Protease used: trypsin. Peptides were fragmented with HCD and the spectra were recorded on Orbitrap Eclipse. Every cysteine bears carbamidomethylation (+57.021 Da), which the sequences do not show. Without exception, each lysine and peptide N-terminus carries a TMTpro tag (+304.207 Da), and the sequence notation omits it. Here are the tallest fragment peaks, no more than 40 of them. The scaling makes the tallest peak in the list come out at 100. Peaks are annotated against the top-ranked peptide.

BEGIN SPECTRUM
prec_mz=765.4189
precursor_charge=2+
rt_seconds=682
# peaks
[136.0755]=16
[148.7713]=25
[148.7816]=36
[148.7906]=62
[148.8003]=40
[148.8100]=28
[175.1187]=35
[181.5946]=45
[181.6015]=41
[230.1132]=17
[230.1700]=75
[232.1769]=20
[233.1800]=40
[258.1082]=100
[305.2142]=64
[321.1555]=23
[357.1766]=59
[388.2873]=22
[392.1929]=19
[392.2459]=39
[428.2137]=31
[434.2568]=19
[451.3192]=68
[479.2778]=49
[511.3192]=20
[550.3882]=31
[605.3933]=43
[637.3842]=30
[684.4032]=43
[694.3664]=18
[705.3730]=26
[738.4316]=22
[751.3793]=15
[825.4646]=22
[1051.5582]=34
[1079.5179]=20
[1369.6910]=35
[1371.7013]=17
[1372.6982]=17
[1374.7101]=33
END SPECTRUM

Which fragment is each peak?
- 451.3192: y1
- 637.3842: y3
- 738.4316: y4
- 825.4646: y5
- 1051.5582: y7
- 392.2459: b1
- 479.2778: b2
- 705.3730: b4
- 1079.5179: b8
- 305.2142: cleaved tag

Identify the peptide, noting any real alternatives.
SSPESTGEK
Est. probability: 99%

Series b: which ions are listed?
b1, b2, b4 and b8.

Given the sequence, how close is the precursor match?
m/z calculated: 765.4188. Resulting error: +0.2 ppm.